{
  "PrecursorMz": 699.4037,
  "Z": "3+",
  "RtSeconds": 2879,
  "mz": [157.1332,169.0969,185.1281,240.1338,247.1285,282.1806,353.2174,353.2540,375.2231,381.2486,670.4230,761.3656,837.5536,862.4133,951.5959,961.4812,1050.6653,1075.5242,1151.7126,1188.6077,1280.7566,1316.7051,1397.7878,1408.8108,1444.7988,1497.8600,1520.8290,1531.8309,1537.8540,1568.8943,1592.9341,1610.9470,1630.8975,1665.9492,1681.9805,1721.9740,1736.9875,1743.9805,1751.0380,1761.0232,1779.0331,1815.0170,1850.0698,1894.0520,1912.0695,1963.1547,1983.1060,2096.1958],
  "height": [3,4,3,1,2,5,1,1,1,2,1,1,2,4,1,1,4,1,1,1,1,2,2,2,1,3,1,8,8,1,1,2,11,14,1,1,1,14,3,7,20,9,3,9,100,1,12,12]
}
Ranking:
* IAPALVSKKLNVTEQEKID (99%)
Mods: none; Molecular formula: C93H162N24O30; Calculated mass: 2095.1889 Da; Precursor error: +0.2 ppm; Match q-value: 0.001; Protein: Alpha-enolase (ENO1, P06733); Location: 73-91; Organism: Homo sapiens
Matched peaks:
ion	m/z
a2	157.13
AP internal	169.10
b2	185.13
APA internal	240.13
y2	247.13
b3	282.18
b4	353.22
y3	375.22
PALV internal	381.25
y6	761.37
y7	862.41
y8	961.48
y9	1075.52
y10	1188.61
y11	1316.71
y12	1444.80
y13	1531.83
b15	1592.93
y14	1630.90
b16	1721.97
y15	1743.98
y16	1815.02
b17	1850.07
y17-H2O	1894.05
y17	1912.07
b18	1963.15
y18	1983.11
precursor	2096.20

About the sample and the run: Species in the dataset: Homo sapiens and Human immunodeficiency virus 1. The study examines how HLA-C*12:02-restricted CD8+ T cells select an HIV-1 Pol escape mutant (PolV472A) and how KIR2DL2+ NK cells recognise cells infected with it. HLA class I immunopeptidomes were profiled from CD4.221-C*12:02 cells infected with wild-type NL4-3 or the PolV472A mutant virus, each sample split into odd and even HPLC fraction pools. The peptides under study were measured in the absence of a protease digestion step. MS used: Q Exactive HF.